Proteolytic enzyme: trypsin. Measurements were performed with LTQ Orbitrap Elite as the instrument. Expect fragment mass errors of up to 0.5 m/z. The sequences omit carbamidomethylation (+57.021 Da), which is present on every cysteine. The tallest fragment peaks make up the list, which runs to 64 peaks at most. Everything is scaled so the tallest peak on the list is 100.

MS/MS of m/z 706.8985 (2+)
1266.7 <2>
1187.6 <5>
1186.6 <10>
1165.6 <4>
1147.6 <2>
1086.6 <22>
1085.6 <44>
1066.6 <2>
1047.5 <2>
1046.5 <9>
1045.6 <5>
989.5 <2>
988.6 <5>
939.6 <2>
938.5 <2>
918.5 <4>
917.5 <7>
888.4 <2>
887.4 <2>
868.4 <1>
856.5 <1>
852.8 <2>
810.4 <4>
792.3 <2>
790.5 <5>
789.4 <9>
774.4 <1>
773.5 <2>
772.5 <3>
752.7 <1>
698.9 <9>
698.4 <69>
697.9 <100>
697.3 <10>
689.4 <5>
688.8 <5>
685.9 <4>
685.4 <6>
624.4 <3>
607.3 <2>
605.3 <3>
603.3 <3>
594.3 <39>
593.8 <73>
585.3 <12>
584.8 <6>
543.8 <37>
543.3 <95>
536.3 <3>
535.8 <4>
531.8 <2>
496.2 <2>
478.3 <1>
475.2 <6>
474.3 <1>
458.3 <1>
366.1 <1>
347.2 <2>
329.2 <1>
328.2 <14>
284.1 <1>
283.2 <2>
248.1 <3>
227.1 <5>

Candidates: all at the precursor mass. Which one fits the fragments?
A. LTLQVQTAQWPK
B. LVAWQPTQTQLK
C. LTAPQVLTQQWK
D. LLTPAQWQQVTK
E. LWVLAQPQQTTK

LLTPAQWQQVTK, labeled D. The b and y ion matches total 5 for A, 2 for B, 1 for C, 20 for D and 4 for E.

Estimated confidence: 0.99
Peak assignments:
227.1 b2
248.1 y2
328.2 b3
347.2 y3
475.2 y4
478.3 b5-H2O
496.2 b5
543.3 y9(2+)
584.8 y10-H2O(2+)
585.3 y5-H2O
593.8 y10(2+)
603.3 y5
624.4 b6
697.9 parent-H2O(2+)
772.5 y6-NH3
773.5 y6-NH3 isotope
789.4 y6
790.5 y6 isotope
810.4 b7
917.5 y7
918.5 y7 isotope
938.5 b8
988.6 y8
989.5 y8 isotope
1085.6 y9
1086.6 y9 isotope
1147.6 b10-H2O
1165.6 b10
1186.6 y10
1187.6 y10 isotope
1266.7 b11